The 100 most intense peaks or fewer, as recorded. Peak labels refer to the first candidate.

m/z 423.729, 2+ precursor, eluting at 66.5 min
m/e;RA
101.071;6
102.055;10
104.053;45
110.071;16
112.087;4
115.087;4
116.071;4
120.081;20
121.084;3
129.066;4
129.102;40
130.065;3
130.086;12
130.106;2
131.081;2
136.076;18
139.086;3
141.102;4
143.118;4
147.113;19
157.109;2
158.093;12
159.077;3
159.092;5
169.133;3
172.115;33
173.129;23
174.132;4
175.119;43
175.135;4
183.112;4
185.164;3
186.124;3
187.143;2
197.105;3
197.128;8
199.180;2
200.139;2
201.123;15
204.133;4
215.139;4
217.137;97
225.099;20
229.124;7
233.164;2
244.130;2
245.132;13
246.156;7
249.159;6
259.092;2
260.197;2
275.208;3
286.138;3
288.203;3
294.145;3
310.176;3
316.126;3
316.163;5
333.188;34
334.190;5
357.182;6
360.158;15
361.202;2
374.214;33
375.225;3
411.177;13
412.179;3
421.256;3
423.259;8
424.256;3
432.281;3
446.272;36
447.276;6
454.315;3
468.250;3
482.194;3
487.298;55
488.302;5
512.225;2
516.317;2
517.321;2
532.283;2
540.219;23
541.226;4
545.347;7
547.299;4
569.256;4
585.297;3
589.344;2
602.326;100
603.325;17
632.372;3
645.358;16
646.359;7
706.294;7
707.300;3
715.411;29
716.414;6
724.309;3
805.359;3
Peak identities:
internal-GA-CO 101.071
imm(M) 104.053
imm(R-NH3) 112.087
internal-GA 129.066
y1-H2O 157.109
y1-NH3 158.093
y1 175.119
a2 217.137
b2 245.132
y2 246.156
internal-DLG 286.138
b3 360.158
y4 374.214
y5 487.298
y5 M+1 488.302
y6-NH3 585.297
y6 602.326
y6 M+1 603.325
y7 715.411
y7 M+1 716.414
First choice: MLDLGAAR
Posterior probability: 0.99
Modified residues: none
Molecular formula: C35H63N11O11S
Bond coverage: 6 of 7
Protein: ATP synthase F(1) complex subunit delta, mitochondrial (Atp5f1d, Q9D3D9)
Taxon: Mus musculus
Specificity: one end was not made by the enzyme

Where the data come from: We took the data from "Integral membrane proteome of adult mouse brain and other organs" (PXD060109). The sample is from Mus musculus. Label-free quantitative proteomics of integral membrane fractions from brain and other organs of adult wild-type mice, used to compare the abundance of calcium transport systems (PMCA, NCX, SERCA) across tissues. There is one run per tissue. Sample conditions: genotype: wild type; material: spleen; extract: integral membrane fraction (carbonate-extracted); time: adult. The peptides result from digestion with trypsin.